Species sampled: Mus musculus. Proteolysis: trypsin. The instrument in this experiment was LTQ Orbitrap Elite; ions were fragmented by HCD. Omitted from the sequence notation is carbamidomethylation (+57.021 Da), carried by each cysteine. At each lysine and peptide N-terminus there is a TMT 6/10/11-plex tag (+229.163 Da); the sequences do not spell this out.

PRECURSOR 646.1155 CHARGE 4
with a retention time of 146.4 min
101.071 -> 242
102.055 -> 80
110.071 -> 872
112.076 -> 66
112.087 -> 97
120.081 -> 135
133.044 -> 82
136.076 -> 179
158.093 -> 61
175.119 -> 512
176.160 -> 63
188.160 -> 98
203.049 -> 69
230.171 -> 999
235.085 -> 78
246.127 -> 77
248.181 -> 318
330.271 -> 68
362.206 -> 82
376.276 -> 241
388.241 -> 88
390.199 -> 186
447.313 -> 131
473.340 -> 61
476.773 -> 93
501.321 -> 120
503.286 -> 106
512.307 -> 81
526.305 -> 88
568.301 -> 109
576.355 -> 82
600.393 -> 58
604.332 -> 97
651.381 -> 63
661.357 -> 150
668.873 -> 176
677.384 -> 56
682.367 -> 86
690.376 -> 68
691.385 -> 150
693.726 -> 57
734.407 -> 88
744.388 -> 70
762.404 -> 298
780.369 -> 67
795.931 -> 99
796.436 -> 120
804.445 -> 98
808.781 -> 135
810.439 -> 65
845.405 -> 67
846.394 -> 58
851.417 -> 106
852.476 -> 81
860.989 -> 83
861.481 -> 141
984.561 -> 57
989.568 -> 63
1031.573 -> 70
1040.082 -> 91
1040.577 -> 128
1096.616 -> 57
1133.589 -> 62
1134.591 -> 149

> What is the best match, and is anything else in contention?
1. CITGTVLNISKRGSCSTIR	99%

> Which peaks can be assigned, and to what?
112.09 = imm. R-NH3 | 133.04 = imm. C(cam) | 158.09 = y1-NH3 | 175.12 = y1 | 230.17 = tag ion | 362.21 = a1 | 390.20 = b1 | 503.29 = b2 | 604.33 = b3 | 661.36 = b4 | 682.37 = y10-NH3(2+) | 693.73 = y17(3+) | 734.41 = a5 | 744.39 = b5-H2O | 762.40 = b5 | 780.37 = y7 | 795.93 = y12-NH3(2+) | 796.44 = y12-NH3(2+) isotope | 804.45 = y12(2+) | 852.48 = y13-NH3(2+) | 860.99 = y13(2+) | 861.48 = b6 | 989.57 = y16(2+) | 1031.57 = y17-NH3(2+) | 1040.08 = y17(2+) | 1040.58 = y17(2+) isotope | 1096.62 = y18(2+)

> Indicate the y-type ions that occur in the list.
y1, y7, y12, y13, y16, y17 and y18.

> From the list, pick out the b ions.
b1, b2, b3, b4, b5 and b6.